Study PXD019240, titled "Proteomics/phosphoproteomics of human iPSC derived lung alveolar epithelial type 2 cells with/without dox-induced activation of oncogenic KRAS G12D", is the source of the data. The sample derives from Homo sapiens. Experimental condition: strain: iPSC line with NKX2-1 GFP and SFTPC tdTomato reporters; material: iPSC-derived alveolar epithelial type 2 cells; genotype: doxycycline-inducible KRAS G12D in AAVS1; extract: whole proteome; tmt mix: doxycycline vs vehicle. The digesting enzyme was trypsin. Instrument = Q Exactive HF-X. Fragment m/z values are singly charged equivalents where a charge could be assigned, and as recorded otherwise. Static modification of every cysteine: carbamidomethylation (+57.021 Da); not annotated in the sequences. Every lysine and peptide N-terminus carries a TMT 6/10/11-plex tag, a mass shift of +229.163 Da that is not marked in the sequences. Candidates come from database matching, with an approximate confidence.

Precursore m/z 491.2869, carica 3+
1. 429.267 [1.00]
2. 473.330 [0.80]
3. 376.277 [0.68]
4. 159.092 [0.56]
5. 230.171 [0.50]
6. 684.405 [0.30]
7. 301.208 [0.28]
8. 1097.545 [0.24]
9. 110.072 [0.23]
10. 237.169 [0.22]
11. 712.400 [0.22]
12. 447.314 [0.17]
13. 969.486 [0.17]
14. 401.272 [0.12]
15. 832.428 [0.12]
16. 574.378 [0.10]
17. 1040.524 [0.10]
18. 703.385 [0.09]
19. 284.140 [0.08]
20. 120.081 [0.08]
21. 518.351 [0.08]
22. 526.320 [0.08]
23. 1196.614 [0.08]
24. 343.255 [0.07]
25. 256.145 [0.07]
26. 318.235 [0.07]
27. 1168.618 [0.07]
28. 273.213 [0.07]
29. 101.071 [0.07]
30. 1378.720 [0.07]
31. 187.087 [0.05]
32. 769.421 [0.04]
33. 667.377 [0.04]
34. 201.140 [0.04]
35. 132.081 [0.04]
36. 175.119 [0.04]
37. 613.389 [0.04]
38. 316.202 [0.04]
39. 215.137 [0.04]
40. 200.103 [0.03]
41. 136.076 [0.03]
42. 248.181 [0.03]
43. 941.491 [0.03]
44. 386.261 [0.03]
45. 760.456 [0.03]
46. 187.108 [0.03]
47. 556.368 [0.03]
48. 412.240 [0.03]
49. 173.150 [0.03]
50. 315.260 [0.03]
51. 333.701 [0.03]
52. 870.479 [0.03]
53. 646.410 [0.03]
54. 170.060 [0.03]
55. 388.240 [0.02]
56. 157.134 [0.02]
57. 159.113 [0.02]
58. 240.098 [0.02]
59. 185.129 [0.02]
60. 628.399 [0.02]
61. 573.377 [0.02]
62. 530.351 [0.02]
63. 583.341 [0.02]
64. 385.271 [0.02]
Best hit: AQPWWTPK
How sure: 0.99
Next best: -
Molecular formula: C66[13C]8H108N14[15N]2O15 | Calculated mass: 1470.8389 Da | Share of listed intensity explained: 67% | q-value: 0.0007 | Source protein: Aspartyl/asparaginyl beta-hydroxylase (ASPH, Q12797) | Location: 572-579 | Precursor neutral mass: 1470.839 Da | Order not shown by the fragments: none
Assigned peaks: 101.071: Q immonium | 159.092: W immonium | 230.171: cleaved tag | 237.169: y2^2+ | 256.145: internal PW-28 | 273.213: a1 | 284.140: internal PW | 301.208: b1 | 376.277: y1 | 401.272: a2 | 412.240: b2-17 | 429.267: b2 | 473.330: y2 | 526.320: b3 | 556.368: y3-18 | 574.378: y3 | 684.405: a4 | 712.400: b4 | 760.456: y4